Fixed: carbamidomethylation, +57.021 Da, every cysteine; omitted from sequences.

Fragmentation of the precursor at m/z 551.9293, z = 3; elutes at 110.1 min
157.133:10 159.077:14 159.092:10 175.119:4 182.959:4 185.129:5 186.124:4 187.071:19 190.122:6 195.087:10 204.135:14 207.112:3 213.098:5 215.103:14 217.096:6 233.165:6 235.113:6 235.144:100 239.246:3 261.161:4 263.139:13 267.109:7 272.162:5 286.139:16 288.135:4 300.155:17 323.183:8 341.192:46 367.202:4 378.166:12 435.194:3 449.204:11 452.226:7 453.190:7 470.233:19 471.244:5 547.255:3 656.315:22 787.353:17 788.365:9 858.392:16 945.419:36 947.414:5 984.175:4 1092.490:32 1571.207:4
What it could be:
1. YVDAIFSAMWEHGK, 99%
Modified residues: none; Molecular formula: C77H108N18O21S; Theoretical neutral mass: 1652.7657 Da; Cleavages seen: 11 of 13; Residues whose order the peaks leave open: Y1-V2, G13-K14
Assignments: y2 (204.135); y3 (341.192); y4 (470.233); y5 (656.315); y6 (787.353); y7 (858.392); y8 (945.419); y9 (1092.490); b2 (263.139); b3 (378.166); b4 (449.204); y2-H2O (186.124); y3-H2O (323.183); y4-H2O (452.226); a2 (235.144); int. AI-CO (157.133); int. SA (159.077); int. AI (185.129); int. DA (187.071); int. HG (195.087); int. VD (215.103); int. IF-CO (233.165); int. IF (261.161); int. EH (267.109); int. VDA (286.139); int. DAI (300.155); int. WEH (453.190); imm. W (159.092)

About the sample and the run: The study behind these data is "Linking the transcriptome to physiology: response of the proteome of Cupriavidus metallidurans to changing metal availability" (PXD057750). Organism of origin: Cupriavidus metallidurans CH34. Experimental condition: medium: Tris-buffered mineral salt medium with sodium gluconate. Digestion: trypsin. MS2 spectra: HCD, acquired on Orbitrap Exploris 480.